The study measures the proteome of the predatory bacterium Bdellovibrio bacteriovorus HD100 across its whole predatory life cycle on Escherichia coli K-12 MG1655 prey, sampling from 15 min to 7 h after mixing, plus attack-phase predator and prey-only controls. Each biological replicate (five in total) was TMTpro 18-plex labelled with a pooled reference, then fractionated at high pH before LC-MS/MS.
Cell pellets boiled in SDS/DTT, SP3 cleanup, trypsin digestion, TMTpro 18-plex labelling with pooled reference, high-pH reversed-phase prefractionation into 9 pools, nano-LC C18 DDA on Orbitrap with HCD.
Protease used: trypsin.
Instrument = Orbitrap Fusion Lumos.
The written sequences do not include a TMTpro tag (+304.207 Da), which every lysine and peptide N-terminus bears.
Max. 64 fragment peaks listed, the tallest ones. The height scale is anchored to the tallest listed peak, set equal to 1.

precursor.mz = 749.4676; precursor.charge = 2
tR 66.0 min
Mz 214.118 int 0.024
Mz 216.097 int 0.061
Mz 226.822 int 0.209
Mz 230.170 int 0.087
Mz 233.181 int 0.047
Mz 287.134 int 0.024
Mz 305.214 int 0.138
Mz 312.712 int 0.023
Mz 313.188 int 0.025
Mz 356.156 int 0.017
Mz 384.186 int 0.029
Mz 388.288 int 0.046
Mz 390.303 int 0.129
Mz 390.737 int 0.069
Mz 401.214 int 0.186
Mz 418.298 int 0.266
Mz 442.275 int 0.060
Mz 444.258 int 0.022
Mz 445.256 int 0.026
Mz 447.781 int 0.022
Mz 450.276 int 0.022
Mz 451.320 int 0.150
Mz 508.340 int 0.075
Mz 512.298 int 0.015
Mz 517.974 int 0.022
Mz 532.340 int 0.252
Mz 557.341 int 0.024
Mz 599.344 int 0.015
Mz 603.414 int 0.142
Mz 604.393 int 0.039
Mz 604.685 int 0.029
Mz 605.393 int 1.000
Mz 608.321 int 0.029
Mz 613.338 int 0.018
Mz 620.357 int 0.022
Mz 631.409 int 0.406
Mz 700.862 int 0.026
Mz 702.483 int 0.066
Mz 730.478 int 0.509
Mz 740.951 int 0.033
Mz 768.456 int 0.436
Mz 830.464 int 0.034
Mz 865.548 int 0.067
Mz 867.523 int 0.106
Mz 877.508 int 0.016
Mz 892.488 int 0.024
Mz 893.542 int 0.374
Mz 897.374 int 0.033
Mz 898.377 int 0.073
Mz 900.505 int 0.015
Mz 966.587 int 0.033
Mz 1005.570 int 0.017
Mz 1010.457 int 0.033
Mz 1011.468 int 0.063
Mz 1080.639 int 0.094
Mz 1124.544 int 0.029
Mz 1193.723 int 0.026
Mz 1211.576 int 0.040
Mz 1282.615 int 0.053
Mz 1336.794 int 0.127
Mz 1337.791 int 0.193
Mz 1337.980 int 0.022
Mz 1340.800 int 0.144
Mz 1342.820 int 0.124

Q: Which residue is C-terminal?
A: K, that is, lysine.

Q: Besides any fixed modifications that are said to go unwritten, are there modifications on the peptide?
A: No reportable modification.

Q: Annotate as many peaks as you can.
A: {"451.320": "y1 +K", "508.340": "y2 +G", "605.393": "y3 +P", "768.456": "y4 +Y", "867.523": "y5 +V", "966.587": "y6 +V", "1080.639": "y7 +N", "418.298": "b1 +I", "532.340": "b2 +N", "631.409": "b3 +V", "730.478": "b4 +V", "893.542": "b5 +Y", "390.303": "a1", "603.414": "a3", "702.483": "a4", "865.548": "a5", "740.951": "p-NH3++", "214.118": "int NV", "313.188": "int NVV", "305.214": "tag ion"}

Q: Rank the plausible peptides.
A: INVVYPGK
Confidence in the match: secure

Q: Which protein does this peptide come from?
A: Putative Mg chelatase (Bd2797, Q6MJI0), residues 202 to 209.

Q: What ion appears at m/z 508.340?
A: m/z 508.340 is labelled y2, which refers to the last 2 residues (GK), charge 1+.

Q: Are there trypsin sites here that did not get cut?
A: None present.

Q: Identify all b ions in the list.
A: b1, b2, b3, b4 and b5.